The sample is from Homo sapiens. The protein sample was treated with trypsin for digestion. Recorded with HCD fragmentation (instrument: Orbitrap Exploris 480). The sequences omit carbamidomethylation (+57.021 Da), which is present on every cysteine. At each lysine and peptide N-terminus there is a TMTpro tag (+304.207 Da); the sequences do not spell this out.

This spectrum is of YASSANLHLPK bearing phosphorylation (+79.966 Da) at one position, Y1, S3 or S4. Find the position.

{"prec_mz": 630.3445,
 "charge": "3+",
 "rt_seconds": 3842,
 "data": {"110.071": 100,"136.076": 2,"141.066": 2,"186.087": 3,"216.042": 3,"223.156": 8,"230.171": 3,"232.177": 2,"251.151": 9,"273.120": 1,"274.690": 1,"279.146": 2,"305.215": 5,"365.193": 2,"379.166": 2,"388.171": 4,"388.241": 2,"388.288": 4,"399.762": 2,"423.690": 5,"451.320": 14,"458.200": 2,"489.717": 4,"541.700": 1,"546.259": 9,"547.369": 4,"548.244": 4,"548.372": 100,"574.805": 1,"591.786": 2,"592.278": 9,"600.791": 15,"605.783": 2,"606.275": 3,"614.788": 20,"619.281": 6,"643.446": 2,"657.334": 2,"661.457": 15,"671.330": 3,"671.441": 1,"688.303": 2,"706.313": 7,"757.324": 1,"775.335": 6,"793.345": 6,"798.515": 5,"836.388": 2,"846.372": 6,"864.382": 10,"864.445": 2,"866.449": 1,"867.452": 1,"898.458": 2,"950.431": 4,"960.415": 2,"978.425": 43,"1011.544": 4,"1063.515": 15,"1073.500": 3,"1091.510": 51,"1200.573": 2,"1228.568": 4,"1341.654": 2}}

site: Y1 | peptide: Y[+79.9663]ASSANLHLPK. Y1 accounts for b1 at 548.244 and b2 at 619.281, which S3 cannot do. The assignment to Y1 agrees with b1 at 548.244, b2 at 619.281 and b3 at 706.313, while the assignment to S4 does not.

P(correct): 99%
Labelled peaks: [(451.320, "y1"), (548.372, "y2"), (274.690, "y2++"), (661.457, "y3"), (798.515, "y4"), (399.762, "y4++"), (548.244, "b1"), (619.281, "b2"), (706.313, "b3"), (793.345, "b4"), (864.382, "b5"), (978.425, "b6"), (1091.510, "b7"), (1228.568, "b8"), (614.788, "b8++"), (1341.654, "b9"), (671.330, "b9++"), (643.446, "y3-H2O"), (688.303, "b3-H2O"), (775.335, "b4-H2O"), (846.372, "b5-H2O"), (960.415, "b6-H2O"), (1073.500, "b7-H2O"), (605.783, "b8-H2O++"), (606.275, "b8-NH3++"), (836.388, "a5"), (950.431, "a6"), (1063.515, "a7"), (1200.573, "a8"), (186.087, "internal-AN"), (223.156, "internal-LH-CO"), (251.151, "internal-LH"), (273.120, "internal-SAN"), (365.193, "internal-NLH"), (110.071, "H immonium"), (136.076, "Y immonium"), (216.042, "Y(ph) immonium"), (305.215, "tag ion")]